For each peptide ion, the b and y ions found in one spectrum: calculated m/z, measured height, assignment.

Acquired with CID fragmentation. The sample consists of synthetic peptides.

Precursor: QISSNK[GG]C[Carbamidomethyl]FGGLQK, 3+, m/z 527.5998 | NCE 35
[
242.150/6.0 "b2+";
251.653/1.0 "y5++";
275.171/6.0 "y2+";
325.187/9.0 "y6++";
329.182/1.0 "b3+";
386.701/40.0 "b6++";
388.255/5.0 "y3+";
405.202/23.0 "y7++";
416.214/2.0 "b4+";
445.277/17.0 "y4+";
466.716/5.0 "b7++";
502.298/100.0 "y5+";
530.257/5.0 "b5+";
540.251/2.0 "b8++";
568.761/1.0 "b9++";
583.293/15.0 "y9++";
597.272/2.0 "b10++";
626.809/19.0 "y10++";
649.367/86.0 "y6+";
653.814/4.0 "b11++";
670.325/62.0 "y11++";
717.843/14.0 "b12++";
726.867/3.0 "y12++";
772.395/2.0 "b6+";
809.397/42.0 "y7+";
932.425/3.0 "b7+"
]

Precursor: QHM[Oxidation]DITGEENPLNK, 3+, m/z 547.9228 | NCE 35
[
187.624/5.7 "y3++";
236.150/2.3 "y4++";
261.156/21.6 "y2+";
264.597/2.3 "b4++";
293.171/1.1 "y5++";
321.139/5.7 "b5++";
357.693/14.8 "y6++";
371.663/15.9 "b6++";
374.240/3.4 "y3+";
400.174/8.0 "b7++";
413.160/18.2 "b3+";
422.214/6.8 "y7++";
450.725/39.8 "y8++";
464.695/29.5 "b8++";
471.293/44.3 "y4+";
501.249/37.5 "y9++";
528.187/15.9 "b4+";
529.216/100.0 "b9++";
557.791/5.7 "y10++";
585.336/38.6 "y5+";
586.238/43.2 "b10++";
615.304/5.7 "y11++";
634.764/6.8 "b11++";
641.271/18.2 "b5+";
688.822/3.4 "y12++";
691.306/44.3 "b12++";
714.378/43.2 "y6+";
742.319/26.1 "b6+";
748.328/61.4 "b13++";
757.351/3.4 "y13++";
799.340/3.4 "b7+";
843.421/8.0 "y7+";
900.442/22.7 "y8+";
928.383/3.4 "b8+";
1001.490/2.3 "y9+"
]

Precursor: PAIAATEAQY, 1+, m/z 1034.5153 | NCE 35
[
353.218/5.0 "b4+";
381.177/1.0 "y3+";
424.255/6.0 "b5+";
525.303/6.0 "b6+";
611.267/4.0 "y5+";
654.346/32.0 "b7+";
682.304/4.0 "y6+";
725.383/38.0 "b8+";
753.341/8.0 "y7+";
853.441/100.0 "b9+";
866.425/2.0 "y8+"
]

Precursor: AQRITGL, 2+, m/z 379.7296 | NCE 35
[
132.102/16.0 "y1+";
189.123/53.0 "y2+";
200.103/21.0 "b2+";
285.672/3.0 "b5++";
290.171/32.0 "y3+";
314.182/14.0 "b6++";
344.211/14.0 "y6++";
356.204/65.0 "b3+";
403.255/11.0 "y4+";
469.288/54.0 "b4+";
559.356/72.0 "y5+";
570.336/100.0 "b5+";
627.357/36.0 "b6+";
687.415/3.0 "y6+"
]

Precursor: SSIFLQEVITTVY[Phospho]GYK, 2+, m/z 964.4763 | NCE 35
[
310.176/2.0 "y2+";
367.198/10.0 "y3+";
435.224/2.0 "b4+";
512.741/4.0 "y8++";
548.308/7.0 "b5+";
562.275/2.0 "y9++";
610.227/28.0 "y4+";
626.797/2.0 "y10++";
676.366/9.0 "b6+";
690.826/5.0 "y11++";
709.296/15.0 "y5+";
747.368/6.0 "y12++";
805.409/19.0 "b7+";
810.343/42.0 "y6+";
820.902/11.0 "y13++";
877.444/6.0 "y14++";
904.477/22.0 "b8+";
911.391/100.0 "y7+";
920.960/17.0 "y15++";
1017.562/20.0 "b9+";
1024.475/69.0 "y8+";
1118.609/11.0 "b10+";
1123.543/41.0 "y9+";
1219.657/5.0 "b11+";
1252.586/34.0 "y10+";
1318.725/2.0 "b12+";
1380.645/8.0 "y11+";
1493.729/10.0 "y12+";
1561.755/15.0 "b13+";
1618.776/1.0 "b14+";
1640.797/2.0 "y13+";
1781.840/5.0 "b15+"
]

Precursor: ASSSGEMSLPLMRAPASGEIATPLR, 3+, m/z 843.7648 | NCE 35
[
385.256/5.0 "y3+";
400.237/2.0 "y7++";
486.303/10.0 "y4+";
507.783/2.0 "y10++";
519.205/4.0 "b6+";
556.309/14.0 "y11++";
557.341/21.0 "y5+";
591.828/4.0 "y12++";
650.245/7.0 "b7+";
669.878/18.0 "y13++";
670.425/40.0 "y6+";
674.323/9.0 "b13++";
709.842/11.0 "b14++";
735.398/17.0 "y14++";
737.277/10.0 "b8+";
758.368/3.0 "b15++";
791.940/15.0 "y15++";
793.887/9.0 "b16++";
799.467/10.0 "y7+";
850.361/2.0 "b9+";
856.489/12.0 "y8+";
865.914/2.0 "b18++";
897.009/63.0 "y17++";
930.435/5.0 "b19++";
940.525/100.0 "y18++";
943.521/17.0 "y9+";
947.414/2.0 "b10+";
986.977/15.0 "b20++";
1006.045/75.0 "y19++";
1014.558/9.0 "y10+";
1022.496/15.0 "b21++";
1060.498/5.0 "b11+";
1070.566/26.0 "y20++";
1073.019/6.0 "b22++";
1099.077/41.0 "y21++";
1111.611/32.0 "y11+";
1121.546/2.0 "b23++";
1142.593/21.0 "y22++";
1178.088/3.0 "b24++";
1182.648/15.0 "y12+";
1186.109/7.0 "y23++";
1191.538/7.0 "b12+";
1347.640/2.0 "b13+";
1418.677/7.0 "b14+"
]

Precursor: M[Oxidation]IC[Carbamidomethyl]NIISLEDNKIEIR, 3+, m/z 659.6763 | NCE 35
[
261.127/3.0 "b2+";
288.203/5.0 "y2+";
386.737/1.0 "y6++";
417.246/2.0 "y3+";
421.157/2.0 "b3+";
444.251/2.0 "y7++";
508.772/2.0 "y8++";
530.330/4.0 "y4+";
565.314/4.0 "y9++";
608.830/15.0 "y10++";
648.284/8.0 "b5+";
665.372/7.0 "y11++";
721.914/6.0 "y12++";
761.368/2.0 "b6+";
772.468/2.0 "y6+";
778.936/20.0 "y13++";
845.413/3.0 "b14++";
858.951/100.0 "y14++";
887.495/2.0 "y7+";
915.493/7.0 "y15++";
1016.537/1.0 "y8+"
]

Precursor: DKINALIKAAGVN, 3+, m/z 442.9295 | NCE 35
[
133.061/12.0 "y1+";
271.650/1.0 "b5++";
289.151/4.0 "y3+";
328.192/13.0 "b6++";
336.706/3.0 "y7++";
357.213/2.0 "b3+";
384.734/12.0 "b7++";
393.248/2.0 "y8++";
428.766/6.0 "y9++";
431.225/7.0 "y5+";
484.300/3.0 "b9++";
519.819/26.0 "b10++";
542.293/19.0 "b5+";
548.330/5.0 "b11++";
559.320/9.0 "y6+";
597.864/100.0 "b12++";
655.377/16.0 "b6+";
672.404/13.0 "y7+";
768.461/23.0 "b7+"
]

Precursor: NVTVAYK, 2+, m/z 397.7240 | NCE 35
[
214.119/30.0 "b2+";
310.176/1.0 "y2+";
315.166/1.0 "b3+";
340.703/2.0 "y6++";
381.213/14.0 "y3+";
480.282/3.0 "y4+";
581.329/100.0 "y5+";
680.398/1.0 "y6+"
]